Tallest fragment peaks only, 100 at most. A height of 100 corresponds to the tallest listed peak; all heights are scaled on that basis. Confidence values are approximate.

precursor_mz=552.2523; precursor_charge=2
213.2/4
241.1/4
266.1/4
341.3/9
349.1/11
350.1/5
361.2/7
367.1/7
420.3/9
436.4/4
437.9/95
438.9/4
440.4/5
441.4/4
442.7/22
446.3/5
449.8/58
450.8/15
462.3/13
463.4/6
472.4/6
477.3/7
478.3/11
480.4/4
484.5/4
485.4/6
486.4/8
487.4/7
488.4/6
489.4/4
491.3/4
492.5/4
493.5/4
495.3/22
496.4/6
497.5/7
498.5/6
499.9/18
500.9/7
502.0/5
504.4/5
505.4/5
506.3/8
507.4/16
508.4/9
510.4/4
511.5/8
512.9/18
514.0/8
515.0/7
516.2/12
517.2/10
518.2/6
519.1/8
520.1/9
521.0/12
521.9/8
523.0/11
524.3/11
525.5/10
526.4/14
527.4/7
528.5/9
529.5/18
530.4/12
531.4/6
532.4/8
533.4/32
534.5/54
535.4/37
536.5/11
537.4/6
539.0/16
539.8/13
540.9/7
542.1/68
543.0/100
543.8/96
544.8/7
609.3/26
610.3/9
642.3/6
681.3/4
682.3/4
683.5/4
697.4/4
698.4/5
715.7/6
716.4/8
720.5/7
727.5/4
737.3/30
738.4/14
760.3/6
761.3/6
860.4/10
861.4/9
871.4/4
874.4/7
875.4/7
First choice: NDHQFTWR
Estimated probability: 0.99
Calculated mass: 1102.4944 Da; Mass error: -4.0 ppm; Matched intensity: 27%; Observed mass: 1102.490 Da; Residues whose order the peaks leave open: N1-D2, W7-R8
Annotation:
| m/z | ion |
|---|---|
| 543.0 | prec-H2O++ |
| 437.9 | y(6)++ |
| 737.3 | y(5) |
| 609.3 | y(4) |
| 495.3 | b(4) or y(7)++ |
| 738.4 | y(5) 13C |
| 462.3 | y(3) |
| 349.1 | b(3)-H2O |
| 610.3 | y(4) 13C |
| 874.4 | y(6) |
| 367.1 | b(3) |
| 361.2 | y(2) |
| 642.3 | b(5) |
| 463.4 | y(3) 13C |
| 213.2 | b(2)-NH3 |

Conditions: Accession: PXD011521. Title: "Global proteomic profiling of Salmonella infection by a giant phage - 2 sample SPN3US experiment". The peptides come from proteins digested with trypsin. The experiment used LTQ Orbitrap Velos as its mass spectrometer. Low-resolution MS/MS; allow 0.5 m/z on fragment masses.